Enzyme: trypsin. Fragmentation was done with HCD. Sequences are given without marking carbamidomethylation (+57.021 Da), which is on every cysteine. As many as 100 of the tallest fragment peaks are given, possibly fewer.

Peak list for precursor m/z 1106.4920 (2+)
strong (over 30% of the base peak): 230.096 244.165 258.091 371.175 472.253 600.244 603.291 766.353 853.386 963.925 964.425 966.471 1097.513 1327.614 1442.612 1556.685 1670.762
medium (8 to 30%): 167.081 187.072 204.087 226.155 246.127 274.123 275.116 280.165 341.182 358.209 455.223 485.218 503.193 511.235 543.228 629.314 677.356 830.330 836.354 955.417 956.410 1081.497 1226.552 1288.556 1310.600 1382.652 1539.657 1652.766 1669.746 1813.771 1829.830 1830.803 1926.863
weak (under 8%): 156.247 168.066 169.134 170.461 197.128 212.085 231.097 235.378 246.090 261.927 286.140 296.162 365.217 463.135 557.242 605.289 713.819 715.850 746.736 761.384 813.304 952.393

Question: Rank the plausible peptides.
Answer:
- ADVPCLNDTEMLSYMNNPK (confidence 99%)

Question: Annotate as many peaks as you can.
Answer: 169.134 internal VP-CO | 187.072 b2 | 197.128 internal VP | 226.155 y2-H2O | 230.096 internal PC-CO | 231.097 internal TE | 244.165 y2 | 246.090 internal MN | 246.127 internal CL-CO | 258.091 internal PC | 274.123 internal CL | 286.140 b3 | 341.182 y3-NH3 | 358.209 y3 | 371.175 internal PCL | 455.223 y4-NH3 | 472.253 y4 | 485.218 internal PCLN | 503.193 internal CLND | 543.228 b5 | 600.244 internal PCLND | 603.291 y5 | 766.353 y6 | 836.354 y7-NH3 | 853.386 y7 | 955.417 y16-NH3++ | 963.925 y16++ | 964.425 y16++ 13C | 966.471 y8 | 1097.513 y9 | 1226.552 y10 | 1327.614 y11 | 1442.612 y12 | 1539.657 y13-NH3 | 1556.685 y13 | 1669.746 y14 | 1670.762 y14 13C | 1926.863 y16